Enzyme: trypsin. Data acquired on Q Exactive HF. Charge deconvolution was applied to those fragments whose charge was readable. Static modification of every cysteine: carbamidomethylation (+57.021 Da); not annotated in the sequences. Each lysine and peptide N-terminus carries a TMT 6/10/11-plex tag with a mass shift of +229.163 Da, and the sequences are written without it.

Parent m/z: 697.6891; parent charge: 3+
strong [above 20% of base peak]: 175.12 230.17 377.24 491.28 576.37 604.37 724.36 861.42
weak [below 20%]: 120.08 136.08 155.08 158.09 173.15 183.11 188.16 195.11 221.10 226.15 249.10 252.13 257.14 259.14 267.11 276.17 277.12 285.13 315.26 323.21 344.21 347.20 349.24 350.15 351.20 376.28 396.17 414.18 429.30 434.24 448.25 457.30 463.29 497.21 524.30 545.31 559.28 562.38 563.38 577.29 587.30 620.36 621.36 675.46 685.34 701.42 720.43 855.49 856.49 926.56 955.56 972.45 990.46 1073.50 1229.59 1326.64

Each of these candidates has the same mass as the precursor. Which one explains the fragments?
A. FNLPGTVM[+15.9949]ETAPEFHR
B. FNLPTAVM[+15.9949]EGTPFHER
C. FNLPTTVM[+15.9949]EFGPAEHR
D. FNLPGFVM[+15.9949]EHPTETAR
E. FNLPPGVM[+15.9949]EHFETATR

E
Match counts for b and y ions: 6 for A, 7 for B, 5 for C, 7 for D and 13 for E.

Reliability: very high
Labelled peaks: 491.28 is b2, 604.37 is b3, 230.17 is intact tag, 576.37 is a3, 724.36 is y6, 861.42 is y7, 377.24 is b1, 175.12 is y1, 448.25 is y4, 577.29 is y5, 463.29 is a2, 252.13 is internal-PPG, 1326.64 is y12-CH4SO, 1073.50 is y9-CH4SO, 120.08 is immonium F, 259.14 is y2-NH3, 856.49 is b6 M+1, 158.09 is y1-NH3, 855.49 is b6, 285.13 is internal-HF, 249.10 is internal-EH-H2O, 990.46 is y8, 155.08 is internal-PG, 347.20 is y3, 396.17 is internal-EHF-H2O, 257.14 is internal-HF-CO, 349.24 is a1, 267.11 is internal-EH, 351.20 is internal-PPGV, 701.42 is b4, 559.28 is y5-H2O, 1229.59 is y11-CH4SO, 276.17 is y2, 277.12 is internal-FE, 195.11 is internal-PP, 414.18 is internal-EHF, 972.45 is y8-H2O